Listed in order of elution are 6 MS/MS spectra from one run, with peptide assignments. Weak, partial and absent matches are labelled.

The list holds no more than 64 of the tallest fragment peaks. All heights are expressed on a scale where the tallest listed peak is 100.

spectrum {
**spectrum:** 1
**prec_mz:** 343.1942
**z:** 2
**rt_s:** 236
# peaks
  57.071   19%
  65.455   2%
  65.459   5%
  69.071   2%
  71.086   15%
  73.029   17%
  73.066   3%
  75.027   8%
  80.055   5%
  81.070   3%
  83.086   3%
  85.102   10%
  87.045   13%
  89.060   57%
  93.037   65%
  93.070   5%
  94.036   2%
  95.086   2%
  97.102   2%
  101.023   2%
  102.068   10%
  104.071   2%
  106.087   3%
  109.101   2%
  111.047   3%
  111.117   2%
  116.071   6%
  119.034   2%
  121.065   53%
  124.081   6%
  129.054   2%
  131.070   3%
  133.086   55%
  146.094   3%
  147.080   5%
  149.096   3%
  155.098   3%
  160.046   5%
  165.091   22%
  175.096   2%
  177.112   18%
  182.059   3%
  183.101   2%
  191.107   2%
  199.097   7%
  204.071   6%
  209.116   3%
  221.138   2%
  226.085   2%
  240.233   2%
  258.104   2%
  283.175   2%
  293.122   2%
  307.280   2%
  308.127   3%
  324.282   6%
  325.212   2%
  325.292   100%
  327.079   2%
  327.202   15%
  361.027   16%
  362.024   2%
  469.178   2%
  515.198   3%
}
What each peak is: -
Sequence: none found

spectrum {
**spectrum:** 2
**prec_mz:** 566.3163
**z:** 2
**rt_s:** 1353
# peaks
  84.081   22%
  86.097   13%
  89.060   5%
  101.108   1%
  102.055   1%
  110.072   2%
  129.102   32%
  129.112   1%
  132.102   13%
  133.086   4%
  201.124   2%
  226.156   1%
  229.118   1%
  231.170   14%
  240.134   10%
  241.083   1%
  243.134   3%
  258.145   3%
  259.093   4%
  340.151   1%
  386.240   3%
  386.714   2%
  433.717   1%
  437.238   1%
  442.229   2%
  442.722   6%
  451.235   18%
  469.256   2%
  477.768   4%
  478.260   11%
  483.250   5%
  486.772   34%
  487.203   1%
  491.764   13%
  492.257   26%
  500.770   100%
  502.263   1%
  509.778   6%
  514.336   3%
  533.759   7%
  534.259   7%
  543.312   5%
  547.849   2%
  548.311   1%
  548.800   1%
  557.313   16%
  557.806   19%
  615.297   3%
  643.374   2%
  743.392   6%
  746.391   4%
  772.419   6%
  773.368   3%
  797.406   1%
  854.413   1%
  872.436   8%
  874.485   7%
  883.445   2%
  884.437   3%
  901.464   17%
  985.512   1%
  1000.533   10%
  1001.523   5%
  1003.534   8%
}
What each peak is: y6 (746.391), y7 (874.485), y8 (1003.534), y8++ (502.263), b2 (258.145), b3 (386.240), b6 (743.392), b7 (872.436), b8 (985.512), y1-H2O (129.102), b2-H2O (240.134), b7-H2O (854.413), a1 (101.108), p-H2O++ (557.313), p-NH3++ (557.806), K-NH3 immonium (84.081), L/I immonium (86.097), E immonium (102.055)
Sequence: KEKELDELK
Posterior probability: 0.95
Monoisotopic mass: 1130.6183 Da

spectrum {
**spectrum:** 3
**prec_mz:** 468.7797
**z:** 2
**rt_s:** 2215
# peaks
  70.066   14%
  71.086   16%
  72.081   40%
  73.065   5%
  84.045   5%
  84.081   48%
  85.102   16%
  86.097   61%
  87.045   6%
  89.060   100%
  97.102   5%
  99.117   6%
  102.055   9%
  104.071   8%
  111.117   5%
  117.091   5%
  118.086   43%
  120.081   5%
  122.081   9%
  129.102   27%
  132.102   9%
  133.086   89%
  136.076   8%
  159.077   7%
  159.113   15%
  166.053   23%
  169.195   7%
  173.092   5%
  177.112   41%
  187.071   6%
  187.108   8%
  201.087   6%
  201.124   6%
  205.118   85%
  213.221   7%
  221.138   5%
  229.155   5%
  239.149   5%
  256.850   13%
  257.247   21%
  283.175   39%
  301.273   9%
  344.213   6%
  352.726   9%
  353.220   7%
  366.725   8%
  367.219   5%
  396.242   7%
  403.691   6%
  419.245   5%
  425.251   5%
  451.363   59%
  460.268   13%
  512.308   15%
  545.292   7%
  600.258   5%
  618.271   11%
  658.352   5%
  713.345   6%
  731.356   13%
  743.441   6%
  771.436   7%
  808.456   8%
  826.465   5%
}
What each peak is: -
Sequence: none found

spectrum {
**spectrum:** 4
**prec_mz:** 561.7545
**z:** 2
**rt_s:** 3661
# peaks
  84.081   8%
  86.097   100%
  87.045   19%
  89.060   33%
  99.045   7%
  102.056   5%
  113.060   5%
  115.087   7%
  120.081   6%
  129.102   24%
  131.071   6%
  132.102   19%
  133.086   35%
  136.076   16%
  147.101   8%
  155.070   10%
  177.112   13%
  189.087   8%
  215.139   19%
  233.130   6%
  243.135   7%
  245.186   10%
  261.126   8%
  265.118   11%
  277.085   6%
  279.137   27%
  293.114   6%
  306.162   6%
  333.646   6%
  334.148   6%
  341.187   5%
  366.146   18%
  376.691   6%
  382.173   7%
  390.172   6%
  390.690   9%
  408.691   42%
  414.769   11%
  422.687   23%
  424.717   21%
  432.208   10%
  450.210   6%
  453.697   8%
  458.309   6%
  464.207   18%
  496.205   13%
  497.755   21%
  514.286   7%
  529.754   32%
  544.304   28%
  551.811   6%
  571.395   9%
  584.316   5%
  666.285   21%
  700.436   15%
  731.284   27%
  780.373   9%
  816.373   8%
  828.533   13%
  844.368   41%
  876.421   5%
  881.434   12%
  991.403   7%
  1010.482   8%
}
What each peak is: -
Sequence: no reliable match

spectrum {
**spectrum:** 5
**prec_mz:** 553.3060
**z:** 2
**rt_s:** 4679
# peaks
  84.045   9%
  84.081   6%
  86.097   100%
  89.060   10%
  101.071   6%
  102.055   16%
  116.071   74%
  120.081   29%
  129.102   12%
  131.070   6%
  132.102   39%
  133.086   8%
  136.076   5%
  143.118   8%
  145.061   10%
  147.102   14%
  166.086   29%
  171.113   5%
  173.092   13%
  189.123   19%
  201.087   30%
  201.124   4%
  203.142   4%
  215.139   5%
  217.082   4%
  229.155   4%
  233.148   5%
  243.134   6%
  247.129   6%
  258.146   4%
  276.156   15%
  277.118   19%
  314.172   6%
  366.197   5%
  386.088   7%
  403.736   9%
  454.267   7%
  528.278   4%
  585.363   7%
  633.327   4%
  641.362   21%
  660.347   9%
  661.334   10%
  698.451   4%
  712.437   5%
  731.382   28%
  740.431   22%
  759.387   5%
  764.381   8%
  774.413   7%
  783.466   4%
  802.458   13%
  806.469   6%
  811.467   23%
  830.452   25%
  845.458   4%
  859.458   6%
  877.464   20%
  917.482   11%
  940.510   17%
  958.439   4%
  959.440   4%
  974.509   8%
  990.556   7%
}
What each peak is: y1 (132.102), y2 (189.123), y3 (276.156), b5 (660.347), b6 (731.382), b6++ (366.197), b7 (830.452), b8 (917.482), b9 (974.509), y2-H2O (171.113), y3-H2O (258.146), a7 (802.458), E-H2O immonium (84.045), L/I immonium (86.097), E immonium (102.055), F immonium (120.081)
Sequence: RELFNAVSGL
Posterior probability: 0.90
Monoisotopic mass: 1104.5928 Da

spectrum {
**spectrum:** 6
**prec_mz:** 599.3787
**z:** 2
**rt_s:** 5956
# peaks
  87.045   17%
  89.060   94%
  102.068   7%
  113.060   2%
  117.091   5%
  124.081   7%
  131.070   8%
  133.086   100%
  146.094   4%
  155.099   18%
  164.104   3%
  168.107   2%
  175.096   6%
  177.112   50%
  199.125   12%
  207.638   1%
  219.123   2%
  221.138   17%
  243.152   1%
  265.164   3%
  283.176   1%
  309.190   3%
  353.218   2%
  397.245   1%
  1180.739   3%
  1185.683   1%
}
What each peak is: -
Sequence: unknown

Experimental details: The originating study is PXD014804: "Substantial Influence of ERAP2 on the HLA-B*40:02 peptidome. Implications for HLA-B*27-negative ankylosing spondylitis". Derived from Homo sapiens. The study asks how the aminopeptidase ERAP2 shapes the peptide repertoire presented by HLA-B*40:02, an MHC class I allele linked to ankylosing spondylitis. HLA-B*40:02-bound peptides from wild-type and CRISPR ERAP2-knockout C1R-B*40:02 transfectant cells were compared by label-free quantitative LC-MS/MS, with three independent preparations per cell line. Sample details: strain: HMy2.C1R transfected with HLA-B*40:02; material: B lymphoblastoid cells; extract: HLA class I-bound peptides (W6/32 immunoaffinity, acid elution). A protease was not used on the sample before the peptides were measured. How were the spectra acquired? On Q Exactive, using HCD.